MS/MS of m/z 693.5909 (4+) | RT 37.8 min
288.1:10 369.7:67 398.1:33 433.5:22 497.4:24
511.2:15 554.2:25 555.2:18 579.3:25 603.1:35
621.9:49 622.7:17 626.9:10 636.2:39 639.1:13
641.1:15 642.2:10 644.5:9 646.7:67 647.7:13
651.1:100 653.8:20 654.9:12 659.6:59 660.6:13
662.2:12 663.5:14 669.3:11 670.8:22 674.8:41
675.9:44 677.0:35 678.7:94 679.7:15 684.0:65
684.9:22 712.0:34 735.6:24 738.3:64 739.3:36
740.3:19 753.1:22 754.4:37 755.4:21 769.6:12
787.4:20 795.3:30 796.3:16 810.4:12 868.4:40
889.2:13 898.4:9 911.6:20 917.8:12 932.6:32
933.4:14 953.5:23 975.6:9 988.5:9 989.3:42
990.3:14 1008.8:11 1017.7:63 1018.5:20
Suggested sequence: not identified
Measured neutral mass: 2770.334 Da

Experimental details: Protein cleavage by trypsin. Spectra were acquired by CID fragmentation. Expect fragment mass errors of up to 0.5 m/z.